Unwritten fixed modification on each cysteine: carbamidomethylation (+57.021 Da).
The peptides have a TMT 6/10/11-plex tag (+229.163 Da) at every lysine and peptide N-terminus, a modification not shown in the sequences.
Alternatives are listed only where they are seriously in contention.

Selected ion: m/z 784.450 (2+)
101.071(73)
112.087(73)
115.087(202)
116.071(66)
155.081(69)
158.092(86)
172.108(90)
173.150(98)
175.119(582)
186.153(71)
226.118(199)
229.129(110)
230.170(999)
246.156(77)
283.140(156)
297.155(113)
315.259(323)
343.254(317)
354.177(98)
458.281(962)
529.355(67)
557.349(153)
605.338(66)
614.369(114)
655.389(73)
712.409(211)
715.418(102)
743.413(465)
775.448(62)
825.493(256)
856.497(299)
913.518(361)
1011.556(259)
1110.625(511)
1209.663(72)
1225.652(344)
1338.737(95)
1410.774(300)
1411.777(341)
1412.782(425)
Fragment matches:
101.071,Imm-Q
112.087,Imm-R-NH3
155.081,internal-GP
158.092,y1-NH3
175.119,y1
226.118,internal-PQ
229.129,y2-NH3
230.170,cleaved tag
246.156,y2
283.140,internal-GPQ
297.155,internal-PQA
315.259,a1
343.254,b1
354.177,internal-GPQA
458.281,b2
529.355,a3
557.349,b3
614.369,b4
655.389,y6
712.409,y7
715.418,a5
743.413,b5
775.448,precursor-H2O²⁺
825.493,y8
856.497,b6
913.518,b7
1011.556,y10
1110.625,y11
1209.663,b10
1225.652,y12
Likeliest peptide: IDVGEIGPQALAR
Reliability: 99%
Formula: C66[13C]4H119N18[15N]O21
Calculated monoisotopic mass: 1566.8932 Da
Bond coverage: 10 of 12
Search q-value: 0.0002
Protein match: Hemoglobin subunit epsilon 1 (HBE1, A0A669B8U4)
Location: 79-91
Taxon: Oreochromis niloticus

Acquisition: Sample species: Oreochromis niloticus niloticus. Conditions of this sample: fraction: 10. Proteins were proteolysed with trypsin. Peptides were fragmented with HCD and the spectra were recorded on Q Exactive.